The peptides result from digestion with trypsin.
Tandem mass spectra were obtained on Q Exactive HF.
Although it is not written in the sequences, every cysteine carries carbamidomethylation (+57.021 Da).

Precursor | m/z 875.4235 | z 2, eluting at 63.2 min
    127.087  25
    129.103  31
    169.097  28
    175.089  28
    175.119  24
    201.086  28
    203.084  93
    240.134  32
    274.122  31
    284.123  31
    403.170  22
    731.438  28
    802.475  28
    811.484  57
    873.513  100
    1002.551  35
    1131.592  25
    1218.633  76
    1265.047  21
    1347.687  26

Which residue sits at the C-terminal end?
R (arginine).

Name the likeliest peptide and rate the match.
  AMAEESEEAAATVTALR - 99%

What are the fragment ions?
873.513 y9, 203.084 b2, 1218.633 y12, 1002.551 y10, 274.122 b3, 731.438 y7, 201.086 internal-AE, 802.475 y8, 175.089 a2, 1347.687 y13, 1131.592 y11, 175.119 y1, 403.170 b4

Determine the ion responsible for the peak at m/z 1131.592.
Ion: y11. m/z: 1131.592. Corresponds to the last 11 residues (EEAAATVTALR), charge 1+.

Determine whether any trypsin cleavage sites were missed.
None.